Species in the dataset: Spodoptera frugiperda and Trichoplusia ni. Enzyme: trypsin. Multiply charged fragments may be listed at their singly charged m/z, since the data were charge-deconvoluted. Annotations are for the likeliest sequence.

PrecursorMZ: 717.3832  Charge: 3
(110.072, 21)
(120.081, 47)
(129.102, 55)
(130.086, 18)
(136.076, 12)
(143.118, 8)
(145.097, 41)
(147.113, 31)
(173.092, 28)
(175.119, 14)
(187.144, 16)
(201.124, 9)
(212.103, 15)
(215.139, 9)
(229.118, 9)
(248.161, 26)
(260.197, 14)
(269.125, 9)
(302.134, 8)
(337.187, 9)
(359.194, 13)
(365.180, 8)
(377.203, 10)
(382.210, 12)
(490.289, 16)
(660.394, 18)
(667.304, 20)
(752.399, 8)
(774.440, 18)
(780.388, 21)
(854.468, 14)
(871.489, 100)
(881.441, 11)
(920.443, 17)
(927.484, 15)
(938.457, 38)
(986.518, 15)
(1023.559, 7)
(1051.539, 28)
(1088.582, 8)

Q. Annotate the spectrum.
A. 110.07 immonium H | 129.10 y1-H2O | 130.09 y1-NH3 | 145.10 a2 | 147.11 y1 | 173.09 b2 | 187.14 internal LT-CO | 201.12 internal EV-CO | 212.10 internal PN | 215.14 internal LT | 229.12 internal EV | 248.16 y2 | 269.13 internal PNG | 302.13 b3 | 359.19 y3-H2O | 377.20 y3 | 382.21 internal PNGL | 490.29 y4 | 660.39 y6 | 667.30 b6 | 752.40 a7 | 774.44 y7 | 780.39 b7 | 854.47 y8-NH3 | 871.49 y8 | 881.44 b8 | 920.44 b9-H2O | 938.46 b9 | 986.52 y9 | 1051.54 b10

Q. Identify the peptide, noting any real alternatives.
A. TAEVEHLTGILDPNGLIETK
Certainty: 99%
Alternative assignments: none found

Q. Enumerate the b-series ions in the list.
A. b2, b3, b6, b7, b8, b9 and b10.

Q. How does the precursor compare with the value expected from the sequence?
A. Expected m/z 717.3828; deviation +0.5 ppm.

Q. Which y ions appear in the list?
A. y1, y2, y3, y4, y6, y7, y8 and y9.